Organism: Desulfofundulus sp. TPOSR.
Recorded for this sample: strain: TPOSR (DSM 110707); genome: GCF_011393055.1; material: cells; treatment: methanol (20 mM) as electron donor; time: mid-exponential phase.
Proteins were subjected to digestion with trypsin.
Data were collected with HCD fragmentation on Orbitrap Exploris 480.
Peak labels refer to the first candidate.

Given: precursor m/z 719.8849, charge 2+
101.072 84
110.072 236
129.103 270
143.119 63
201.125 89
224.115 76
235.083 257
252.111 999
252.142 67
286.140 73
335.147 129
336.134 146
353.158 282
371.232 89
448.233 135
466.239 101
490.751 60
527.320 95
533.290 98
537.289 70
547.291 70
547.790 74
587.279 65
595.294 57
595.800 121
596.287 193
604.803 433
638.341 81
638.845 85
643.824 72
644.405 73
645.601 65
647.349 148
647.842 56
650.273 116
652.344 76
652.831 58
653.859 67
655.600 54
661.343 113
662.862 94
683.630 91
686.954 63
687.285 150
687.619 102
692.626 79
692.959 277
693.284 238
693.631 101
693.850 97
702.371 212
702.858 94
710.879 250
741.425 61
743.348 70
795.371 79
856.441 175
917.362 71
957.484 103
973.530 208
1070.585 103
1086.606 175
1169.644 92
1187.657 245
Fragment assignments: y6 644.405, y9 +AEE 973.530, y10 +I 1086.606, y11 +T 1187.657, y12++ +H 662.862, b2 +NH 252.111, b3 +T 353.158, b4 +I 466.239, b5 +A 537.289, b7 +EE 795.371, b9++ +KG 490.751, b10++ +L 547.291, b11++ +D 604.803, b12++ +I 661.343, y11-H2O 1169.644, y12-H2O++ 653.859, b2-NH3 235.083, b3-H2O 335.147, b3-NH3 336.134, b4-H2O 448.233, b11-H2O++ 595.800, b11-NH3++ 596.287, b12-H2O++ 652.344, b12-NH3++ 652.831, a2 224.115, precursor-H2O++ 710.879, int. GLD 286.140, immonium H 110.072, b10++ M+1 547.790
Top hit: NHTIAEEKGLDIV [near certain]
Formula: C62H103N17O22
Calculated mass: 1437.7464 Da
Error: +6.2 ppm
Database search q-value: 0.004
From protein: Heterodisulfide reductase subunit B (SAMN02745219_00973, A0A1M6DMQ0)
Protein positions: 63-75
Neutral mass: 1437.755 Da
Order not fixed by the main ion series: K8-G9